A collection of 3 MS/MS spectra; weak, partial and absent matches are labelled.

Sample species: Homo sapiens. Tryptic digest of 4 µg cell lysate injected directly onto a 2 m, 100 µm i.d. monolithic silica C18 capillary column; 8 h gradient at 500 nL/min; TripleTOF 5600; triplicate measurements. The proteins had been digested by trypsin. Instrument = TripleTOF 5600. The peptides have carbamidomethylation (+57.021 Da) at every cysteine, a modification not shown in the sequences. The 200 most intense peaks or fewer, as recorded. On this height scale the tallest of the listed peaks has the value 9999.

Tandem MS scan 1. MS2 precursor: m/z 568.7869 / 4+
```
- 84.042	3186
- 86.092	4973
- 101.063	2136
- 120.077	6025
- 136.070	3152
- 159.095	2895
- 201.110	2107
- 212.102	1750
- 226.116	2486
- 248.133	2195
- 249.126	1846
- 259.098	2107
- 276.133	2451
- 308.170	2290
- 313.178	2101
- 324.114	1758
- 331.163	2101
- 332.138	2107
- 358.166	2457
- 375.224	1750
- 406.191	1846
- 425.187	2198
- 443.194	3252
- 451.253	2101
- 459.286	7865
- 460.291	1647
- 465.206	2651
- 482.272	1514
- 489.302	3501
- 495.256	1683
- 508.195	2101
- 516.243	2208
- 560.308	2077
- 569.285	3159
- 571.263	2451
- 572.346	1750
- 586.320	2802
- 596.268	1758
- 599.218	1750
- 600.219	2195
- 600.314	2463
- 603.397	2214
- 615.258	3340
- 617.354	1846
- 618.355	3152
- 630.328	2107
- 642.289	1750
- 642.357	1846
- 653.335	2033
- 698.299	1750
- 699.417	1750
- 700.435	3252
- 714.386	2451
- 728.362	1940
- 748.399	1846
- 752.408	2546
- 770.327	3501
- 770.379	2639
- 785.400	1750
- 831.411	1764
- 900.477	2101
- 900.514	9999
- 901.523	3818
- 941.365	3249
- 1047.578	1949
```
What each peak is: y4 459.286; y6 617.354; y9 900.514; y10 1047.578; y15^2 752.408; b2 276.133; b4 599.218; b5 698.299; y7-17 699.417; y12-17^2 630.328; immonium F 120.077; y4 iso1 460.291; y9 iso1 901.523
Match: FQYCVAVGAQTFPSVSAPSKK, 0.90
PTMs: only the fixed ones
Chemical formula: C103H158N26O30S
Protein match: Double-stranded RNA-specific adenosine deaminase (ADAR, P55265)

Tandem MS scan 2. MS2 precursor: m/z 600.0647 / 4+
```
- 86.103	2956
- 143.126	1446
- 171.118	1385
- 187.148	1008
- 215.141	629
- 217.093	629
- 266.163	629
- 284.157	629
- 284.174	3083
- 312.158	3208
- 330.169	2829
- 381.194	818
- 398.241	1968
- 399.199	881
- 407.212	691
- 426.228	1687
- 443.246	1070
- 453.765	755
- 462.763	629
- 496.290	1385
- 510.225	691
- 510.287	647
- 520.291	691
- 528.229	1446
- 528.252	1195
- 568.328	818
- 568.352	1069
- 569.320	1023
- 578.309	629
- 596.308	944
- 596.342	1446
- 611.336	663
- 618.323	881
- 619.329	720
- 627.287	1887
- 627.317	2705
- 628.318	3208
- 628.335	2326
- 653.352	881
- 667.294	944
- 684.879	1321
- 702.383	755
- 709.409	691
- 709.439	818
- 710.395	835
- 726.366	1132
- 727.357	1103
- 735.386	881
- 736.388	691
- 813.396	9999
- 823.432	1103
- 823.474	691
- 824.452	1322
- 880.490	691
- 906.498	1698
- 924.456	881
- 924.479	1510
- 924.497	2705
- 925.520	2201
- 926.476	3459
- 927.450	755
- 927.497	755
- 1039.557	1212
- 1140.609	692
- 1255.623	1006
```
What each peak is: y4 628.318; y7 926.476; y8 1039.557; y8^2 520.291; y9 1140.609; b9 925.520
Match: KTPVELAVSGM[Oxidation]QTLGLQHRCR, 0.55

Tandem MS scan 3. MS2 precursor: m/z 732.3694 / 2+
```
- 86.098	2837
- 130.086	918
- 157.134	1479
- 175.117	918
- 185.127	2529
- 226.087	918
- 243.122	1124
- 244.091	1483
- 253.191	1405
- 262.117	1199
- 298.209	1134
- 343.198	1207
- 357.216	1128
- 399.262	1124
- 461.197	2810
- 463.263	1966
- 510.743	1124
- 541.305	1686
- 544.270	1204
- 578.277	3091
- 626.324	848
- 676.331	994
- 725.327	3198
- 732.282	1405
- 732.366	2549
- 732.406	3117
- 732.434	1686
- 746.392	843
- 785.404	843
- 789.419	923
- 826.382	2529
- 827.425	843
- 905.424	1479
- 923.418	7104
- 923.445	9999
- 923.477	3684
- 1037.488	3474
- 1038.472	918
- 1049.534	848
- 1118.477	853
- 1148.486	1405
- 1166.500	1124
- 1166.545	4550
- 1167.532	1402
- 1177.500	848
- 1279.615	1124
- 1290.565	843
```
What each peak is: y1 175.117; y4 578.277; y8 1038.472; y9 1166.545; y10 1279.615; b2 185.127; b3 298.209; y8-18^2 510.743; b6-18 626.324; a2 157.134; immonium L/I 86.098
Match: ALIQSMLEKCDR, 0.90
PTMs: only the fixed ones
Chemical formula: C60H106N18O20S2
Protein match: BLOC-2 complex member HPS5 (HPS5, Q9UPZ3)